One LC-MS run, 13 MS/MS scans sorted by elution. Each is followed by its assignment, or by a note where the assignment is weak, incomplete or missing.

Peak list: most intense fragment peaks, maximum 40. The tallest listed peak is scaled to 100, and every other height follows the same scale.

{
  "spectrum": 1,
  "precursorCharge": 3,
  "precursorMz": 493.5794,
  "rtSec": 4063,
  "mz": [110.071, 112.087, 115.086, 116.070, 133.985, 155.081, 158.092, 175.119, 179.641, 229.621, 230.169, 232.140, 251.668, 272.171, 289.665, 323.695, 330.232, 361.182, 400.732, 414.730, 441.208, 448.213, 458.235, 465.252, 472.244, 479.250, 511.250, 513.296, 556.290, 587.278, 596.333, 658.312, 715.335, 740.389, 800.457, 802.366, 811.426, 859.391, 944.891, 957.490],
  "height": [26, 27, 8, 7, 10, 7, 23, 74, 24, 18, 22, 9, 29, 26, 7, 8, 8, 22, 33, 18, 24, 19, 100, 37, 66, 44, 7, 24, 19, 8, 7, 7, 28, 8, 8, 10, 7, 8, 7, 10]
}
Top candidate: [+229.1629]-RGSM[+15.9949]SGAEPGER, 95%
Fragment annotation:
112.087 → imm R-17
155.081 → internal PG
158.092 → y1-17
175.119 → y1
229.621 → y4(2+)
230.169 → cleaved tag
361.182 → y3
441.208 → y4-17
458.235 → y4
472.244 → precursor-64(3+)
511.250 → b8(2+)
513.296 → b3-17
587.278 → y5
658.312 → y6
715.335 → y7
802.366 → y8
957.490 → b8-64

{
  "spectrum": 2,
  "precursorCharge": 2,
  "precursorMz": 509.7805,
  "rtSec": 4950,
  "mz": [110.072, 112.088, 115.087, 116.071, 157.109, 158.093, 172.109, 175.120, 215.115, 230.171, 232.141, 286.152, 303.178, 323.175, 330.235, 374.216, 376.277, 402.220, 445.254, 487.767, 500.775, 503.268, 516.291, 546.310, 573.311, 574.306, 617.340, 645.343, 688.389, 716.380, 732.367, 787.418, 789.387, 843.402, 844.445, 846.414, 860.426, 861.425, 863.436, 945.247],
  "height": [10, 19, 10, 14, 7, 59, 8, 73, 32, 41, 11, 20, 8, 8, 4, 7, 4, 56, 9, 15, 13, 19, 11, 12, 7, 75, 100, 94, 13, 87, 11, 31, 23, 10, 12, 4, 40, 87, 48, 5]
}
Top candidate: [+229.1629]-SGEAAAAGR, 75%; else [+229.1629]-SEGAAAAGR, 10%
The order of two neighbouring residues is in doubt.
Fragment annotation, assuming the first:
112.088 → imm R-17
157.109 → y1-18
158.093 → y1-17
175.120 → y1
215.115 → y2-17
230.171 → cleaved tag
232.141 → y2
286.152 → y3-17
303.178 → y3
374.216 → y4
445.254 → y5
500.775 → precursor-18(2+)
503.268 → b3
516.291 → y6
546.310 → a4
574.306 → b4
645.343 → b5
688.389 → a6
716.380 → b6
787.418 → b7
844.445 → b8

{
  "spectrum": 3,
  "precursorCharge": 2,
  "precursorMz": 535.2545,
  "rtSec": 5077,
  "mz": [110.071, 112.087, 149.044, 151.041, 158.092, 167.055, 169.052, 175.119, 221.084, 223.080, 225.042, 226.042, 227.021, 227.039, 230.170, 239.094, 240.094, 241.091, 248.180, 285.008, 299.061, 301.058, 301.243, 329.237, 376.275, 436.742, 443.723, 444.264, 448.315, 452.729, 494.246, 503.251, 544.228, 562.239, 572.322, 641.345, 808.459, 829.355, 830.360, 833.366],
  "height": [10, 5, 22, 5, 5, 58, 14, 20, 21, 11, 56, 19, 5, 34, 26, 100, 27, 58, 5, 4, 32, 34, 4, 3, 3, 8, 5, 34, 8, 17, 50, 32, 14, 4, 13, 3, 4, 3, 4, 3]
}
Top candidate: not identified

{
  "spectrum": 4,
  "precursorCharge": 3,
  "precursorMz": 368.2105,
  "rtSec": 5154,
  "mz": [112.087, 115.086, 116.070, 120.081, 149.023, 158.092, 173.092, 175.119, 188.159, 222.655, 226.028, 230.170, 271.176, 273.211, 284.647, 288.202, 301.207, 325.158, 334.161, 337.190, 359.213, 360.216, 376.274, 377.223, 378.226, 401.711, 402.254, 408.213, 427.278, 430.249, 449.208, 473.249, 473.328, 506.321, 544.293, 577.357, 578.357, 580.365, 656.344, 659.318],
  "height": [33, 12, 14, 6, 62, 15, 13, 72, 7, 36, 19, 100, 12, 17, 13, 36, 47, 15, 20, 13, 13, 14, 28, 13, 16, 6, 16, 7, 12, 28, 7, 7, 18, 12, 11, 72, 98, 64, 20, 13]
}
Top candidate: [+229.1629]-AENDRLR, 95%
Fragment annotation:
112.087 → imm R-17
158.092 → y1-17
175.119 → y1
222.655 → y3(2+)
230.170 → cleaved tag
271.176 → y2-17
273.211 → a1
288.202 → y2
301.207 → b1
337.190 → y5(2+)
401.711 → y6(2+)
402.254 → a2
408.213 → b5(2+)
427.278 → y3-17
430.249 → b2
544.293 → b3
656.344 → y5-17
659.318 → b4

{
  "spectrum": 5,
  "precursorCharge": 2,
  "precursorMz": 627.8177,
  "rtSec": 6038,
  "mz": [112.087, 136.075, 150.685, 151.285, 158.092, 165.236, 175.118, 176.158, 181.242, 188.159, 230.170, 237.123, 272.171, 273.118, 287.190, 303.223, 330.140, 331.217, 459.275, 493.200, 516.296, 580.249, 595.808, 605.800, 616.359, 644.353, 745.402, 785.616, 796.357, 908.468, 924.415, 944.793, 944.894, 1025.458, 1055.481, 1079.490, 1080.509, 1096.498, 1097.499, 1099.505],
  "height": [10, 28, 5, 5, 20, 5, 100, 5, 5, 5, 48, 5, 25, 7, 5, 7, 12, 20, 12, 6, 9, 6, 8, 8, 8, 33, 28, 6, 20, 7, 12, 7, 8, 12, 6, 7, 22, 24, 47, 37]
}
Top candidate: [+229.1629]-TQGQTYGDR, 95%
Fragment annotation:
112.087 → imm R-17
136.075 → imm Y
158.092 → y1-17
175.118 → y1
230.170 → cleaved tag
273.118 → y2-17
303.223 → a1
330.140 → y3-17
331.217 → b1
459.275 → b2
493.200 → y4-17
516.296 → b3
616.359 → a4
644.353 → b4
745.402 → b5
796.357 → y7
908.468 → b6
924.415 → y8
1080.509 → b8

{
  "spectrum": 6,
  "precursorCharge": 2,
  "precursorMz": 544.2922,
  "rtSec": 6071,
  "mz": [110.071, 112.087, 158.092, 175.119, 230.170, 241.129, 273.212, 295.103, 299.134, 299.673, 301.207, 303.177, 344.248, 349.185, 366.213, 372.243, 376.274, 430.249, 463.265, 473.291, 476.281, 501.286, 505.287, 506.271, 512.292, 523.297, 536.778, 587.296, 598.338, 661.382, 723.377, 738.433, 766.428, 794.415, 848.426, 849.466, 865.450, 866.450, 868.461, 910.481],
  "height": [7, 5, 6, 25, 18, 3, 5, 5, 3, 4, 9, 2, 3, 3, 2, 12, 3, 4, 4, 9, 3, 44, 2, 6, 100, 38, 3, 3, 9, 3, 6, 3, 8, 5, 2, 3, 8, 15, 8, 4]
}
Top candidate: [+229.1629]-AAEPPAM[+15.9949]R, 85%
Fragment annotation:
112.087 → imm R-17
158.092 → y1-17
175.119 → y1
230.170 → cleaved tag
273.212 → a1
301.207 → b1
344.248 → a2
372.243 → b2
473.291 → a3
501.286 → b3
512.292 → precursor-64(2+)
523.297 → y5-64
587.296 → y5
598.338 → b4
723.377 → y7-64
738.433 → a6
766.428 → b6
849.466 → b7-64

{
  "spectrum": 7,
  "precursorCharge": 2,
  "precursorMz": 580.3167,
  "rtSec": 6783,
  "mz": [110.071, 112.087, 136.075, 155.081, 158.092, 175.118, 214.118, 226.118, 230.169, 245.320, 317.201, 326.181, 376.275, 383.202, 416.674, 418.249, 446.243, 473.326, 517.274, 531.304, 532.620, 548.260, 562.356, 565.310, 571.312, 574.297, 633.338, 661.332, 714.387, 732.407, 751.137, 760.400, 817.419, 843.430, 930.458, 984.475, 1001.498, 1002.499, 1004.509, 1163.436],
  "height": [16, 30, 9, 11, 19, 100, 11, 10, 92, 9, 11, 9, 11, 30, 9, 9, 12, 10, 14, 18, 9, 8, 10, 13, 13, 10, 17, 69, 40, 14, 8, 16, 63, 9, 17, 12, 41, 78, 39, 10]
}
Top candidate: unassigned

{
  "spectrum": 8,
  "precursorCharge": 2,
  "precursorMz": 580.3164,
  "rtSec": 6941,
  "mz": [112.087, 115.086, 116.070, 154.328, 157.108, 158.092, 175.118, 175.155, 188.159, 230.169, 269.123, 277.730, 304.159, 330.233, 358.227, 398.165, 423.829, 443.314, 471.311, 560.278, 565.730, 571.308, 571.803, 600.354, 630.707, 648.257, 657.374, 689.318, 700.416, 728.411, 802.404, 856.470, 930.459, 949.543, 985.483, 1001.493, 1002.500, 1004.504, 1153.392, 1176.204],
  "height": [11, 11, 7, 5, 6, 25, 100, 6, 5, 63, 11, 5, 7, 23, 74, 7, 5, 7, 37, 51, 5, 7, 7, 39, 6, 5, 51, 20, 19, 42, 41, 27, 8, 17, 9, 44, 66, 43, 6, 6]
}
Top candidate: [+229.1629]-QIEGAQER, 95%
Fragment annotation:
112.087 → imm R-17
157.108 → y1-18
158.092 → y1-17
175.118 → y1
230.169 → cleaved tag
304.159 → y2
330.233 → a1
358.227 → b1
443.314 → a2
471.311 → b2
560.278 → y5
571.308 → precursor-18(2+)
571.803 → precursor-17(2+)
600.354 → b3
657.374 → b4
689.318 → y6
700.416 → a5
728.411 → b5
802.404 → y7
856.470 → b6

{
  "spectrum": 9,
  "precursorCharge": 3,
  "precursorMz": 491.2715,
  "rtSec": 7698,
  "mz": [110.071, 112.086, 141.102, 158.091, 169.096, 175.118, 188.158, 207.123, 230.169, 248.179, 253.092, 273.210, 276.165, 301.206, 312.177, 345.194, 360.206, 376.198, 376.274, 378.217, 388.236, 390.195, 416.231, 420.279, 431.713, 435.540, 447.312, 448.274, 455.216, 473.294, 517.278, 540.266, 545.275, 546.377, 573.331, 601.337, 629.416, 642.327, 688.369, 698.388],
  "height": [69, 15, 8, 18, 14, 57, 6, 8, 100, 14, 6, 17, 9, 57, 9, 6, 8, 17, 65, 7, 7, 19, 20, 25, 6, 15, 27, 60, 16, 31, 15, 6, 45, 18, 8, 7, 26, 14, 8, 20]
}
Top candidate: [+229.1629]-GEEPHM[+15.9949]VAK[+229.1629], 90%
Fragment annotation:
110.071 → imm H
230.169 → cleaved tag
376.274 → y1
388.236 → a2
390.195 → b5(2+)
416.231 → b2
447.312 → y2
517.278 → a3
545.275 → b3
546.377 → y3
629.416 → y4-64
642.327 → b4

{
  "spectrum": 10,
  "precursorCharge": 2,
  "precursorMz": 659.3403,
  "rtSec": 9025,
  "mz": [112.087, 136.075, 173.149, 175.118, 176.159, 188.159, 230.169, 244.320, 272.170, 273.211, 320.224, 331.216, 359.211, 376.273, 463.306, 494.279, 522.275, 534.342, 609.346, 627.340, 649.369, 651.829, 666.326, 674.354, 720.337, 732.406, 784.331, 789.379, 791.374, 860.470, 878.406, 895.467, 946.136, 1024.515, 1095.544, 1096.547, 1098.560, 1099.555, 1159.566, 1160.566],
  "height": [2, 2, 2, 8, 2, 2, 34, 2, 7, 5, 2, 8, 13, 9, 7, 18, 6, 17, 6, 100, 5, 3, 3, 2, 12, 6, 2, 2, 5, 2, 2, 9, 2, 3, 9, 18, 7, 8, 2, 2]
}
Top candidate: [+229.1629]-EYM[+15.9949]DASK[+229.1629], 95%
Fragment annotation:
136.075 → imm Y
230.169 → cleaved tag
331.216 → a1
359.211 → b1
376.273 → y1
463.306 → y2
494.279 → a2
522.275 → b2
534.342 → y3
627.340 → precursor-64(2+)
649.369 → y4
720.337 → b4-64
732.406 → y5-64
784.331 → b4
791.374 → b5-64
878.406 → b6-64
895.467 → y6-64

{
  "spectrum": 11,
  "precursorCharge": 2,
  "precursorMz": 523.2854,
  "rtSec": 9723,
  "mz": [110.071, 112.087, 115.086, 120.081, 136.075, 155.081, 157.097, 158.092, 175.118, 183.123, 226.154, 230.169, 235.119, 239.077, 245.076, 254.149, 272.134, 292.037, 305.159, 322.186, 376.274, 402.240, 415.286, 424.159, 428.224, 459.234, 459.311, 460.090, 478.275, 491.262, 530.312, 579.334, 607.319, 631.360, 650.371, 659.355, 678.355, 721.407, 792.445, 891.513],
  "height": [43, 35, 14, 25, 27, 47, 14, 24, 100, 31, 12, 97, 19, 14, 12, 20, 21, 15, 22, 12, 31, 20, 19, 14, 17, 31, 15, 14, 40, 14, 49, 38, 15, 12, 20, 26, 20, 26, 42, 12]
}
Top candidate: no confident match

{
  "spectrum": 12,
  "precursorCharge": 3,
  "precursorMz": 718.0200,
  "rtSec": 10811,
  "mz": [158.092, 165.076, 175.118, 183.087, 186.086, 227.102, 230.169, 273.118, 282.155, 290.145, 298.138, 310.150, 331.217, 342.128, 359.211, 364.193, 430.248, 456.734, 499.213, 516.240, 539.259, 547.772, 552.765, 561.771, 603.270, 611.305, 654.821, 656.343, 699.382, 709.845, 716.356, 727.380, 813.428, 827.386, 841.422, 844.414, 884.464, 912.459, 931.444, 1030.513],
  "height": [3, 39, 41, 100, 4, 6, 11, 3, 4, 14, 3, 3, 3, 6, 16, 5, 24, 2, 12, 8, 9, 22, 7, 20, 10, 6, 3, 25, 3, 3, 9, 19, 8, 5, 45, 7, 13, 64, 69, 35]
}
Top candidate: no confident match

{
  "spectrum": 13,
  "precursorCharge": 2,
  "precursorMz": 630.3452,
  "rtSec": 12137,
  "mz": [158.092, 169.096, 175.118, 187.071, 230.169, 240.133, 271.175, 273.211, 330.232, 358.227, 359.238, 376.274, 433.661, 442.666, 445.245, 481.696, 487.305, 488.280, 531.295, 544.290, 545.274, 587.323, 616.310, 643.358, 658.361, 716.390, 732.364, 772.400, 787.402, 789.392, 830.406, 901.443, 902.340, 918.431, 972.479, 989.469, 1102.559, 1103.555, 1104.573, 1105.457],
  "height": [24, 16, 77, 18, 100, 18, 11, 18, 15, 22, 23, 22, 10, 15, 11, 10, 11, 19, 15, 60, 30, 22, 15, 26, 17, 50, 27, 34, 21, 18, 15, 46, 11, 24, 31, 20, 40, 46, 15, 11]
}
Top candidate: [+229.1629]-QADVEEALR, 90%
Fragment annotation:
158.092 → y1-17
175.118 → y1
187.071 → internal AD
230.169 → cleaved tag
271.175 → y2-17
330.232 → a1
358.227 → b1
359.238 → y3
488.280 → y4
544.290 → b3
643.358 → b4
716.390 → y6
772.400 → b5
901.443 → b6
972.479 → b7
Another precursor seems to contribute: [+229.1629]-TSAGGEGEAIEAGGAVAGR/3 at m/z 630.32, with y7 587.323, y8 658.361, b6 732.364, y9 787.402, b7 789.392, b8 918.431, b9 989.469, b10 1102.559

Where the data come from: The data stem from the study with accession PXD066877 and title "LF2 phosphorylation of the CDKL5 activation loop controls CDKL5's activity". The origin of the sample is Chlamydomonas reinhardtii. Experimental condition: method: TMT 6-plex, Q Exactive Plus. enzyme=trypsin. The fragments were produced by HCD.